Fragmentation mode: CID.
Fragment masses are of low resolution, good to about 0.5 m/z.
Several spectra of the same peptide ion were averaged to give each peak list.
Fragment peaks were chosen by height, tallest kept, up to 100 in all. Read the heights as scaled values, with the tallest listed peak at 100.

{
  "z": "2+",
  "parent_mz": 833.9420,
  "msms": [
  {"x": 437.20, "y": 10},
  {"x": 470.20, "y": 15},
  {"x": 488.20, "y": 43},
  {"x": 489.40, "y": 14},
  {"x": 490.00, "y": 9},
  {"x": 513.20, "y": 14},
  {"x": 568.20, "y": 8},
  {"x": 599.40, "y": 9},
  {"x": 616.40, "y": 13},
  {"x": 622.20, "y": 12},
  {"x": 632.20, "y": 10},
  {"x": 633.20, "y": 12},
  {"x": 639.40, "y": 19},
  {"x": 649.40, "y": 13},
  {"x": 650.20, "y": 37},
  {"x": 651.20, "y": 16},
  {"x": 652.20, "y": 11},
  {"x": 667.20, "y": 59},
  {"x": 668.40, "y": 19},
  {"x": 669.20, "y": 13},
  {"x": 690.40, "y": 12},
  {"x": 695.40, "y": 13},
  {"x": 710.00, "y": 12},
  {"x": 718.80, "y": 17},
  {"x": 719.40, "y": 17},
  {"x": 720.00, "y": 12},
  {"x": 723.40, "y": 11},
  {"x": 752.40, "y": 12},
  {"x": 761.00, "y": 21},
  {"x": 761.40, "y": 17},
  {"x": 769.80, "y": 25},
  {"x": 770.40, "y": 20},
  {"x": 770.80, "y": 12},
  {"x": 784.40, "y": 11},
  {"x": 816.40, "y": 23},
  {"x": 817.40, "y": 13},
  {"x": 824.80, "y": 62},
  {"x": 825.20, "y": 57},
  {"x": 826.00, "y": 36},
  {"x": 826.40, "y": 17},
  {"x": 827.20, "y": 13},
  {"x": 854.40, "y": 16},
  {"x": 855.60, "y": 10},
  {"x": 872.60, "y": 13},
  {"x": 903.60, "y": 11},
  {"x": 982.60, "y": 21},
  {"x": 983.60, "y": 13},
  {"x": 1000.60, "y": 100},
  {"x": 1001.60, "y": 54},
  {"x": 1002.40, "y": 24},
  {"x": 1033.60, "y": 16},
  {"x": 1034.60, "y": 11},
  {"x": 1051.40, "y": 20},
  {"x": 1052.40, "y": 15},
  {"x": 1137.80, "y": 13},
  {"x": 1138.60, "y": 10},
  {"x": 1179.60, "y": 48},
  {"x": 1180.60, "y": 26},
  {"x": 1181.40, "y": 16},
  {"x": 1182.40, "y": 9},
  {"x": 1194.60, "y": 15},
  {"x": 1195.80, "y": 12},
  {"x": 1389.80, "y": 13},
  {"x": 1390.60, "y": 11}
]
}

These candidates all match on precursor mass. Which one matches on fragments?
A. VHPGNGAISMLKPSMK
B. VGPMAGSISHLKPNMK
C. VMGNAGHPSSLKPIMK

Answer: C (VMGNAGHPSSLKPIMK). Match counts for b and y ions: 8 for A, 6 for B and 18 for C.

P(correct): 0.99
What each peak is: y4 488.20; y5 616.40; y7 816.40; y8 903.60; y9 1000.60; y11 1194.60; y13++ 690.40; y14++ 718.80; y15++ 784.40; b7 667.20; b11 1051.40; b12 1179.60; b14 1389.80; y4-H2O 470.20; b6-NH3 513.20; b7-NH3 650.20; parent-H2O++ 824.80; y4 isotope 489.40; b7-NH3 isotope 651.20; y7 isotope 817.40; y9 isotope 1001.60; b11 isotope 1052.40; b12 isotope 1180.60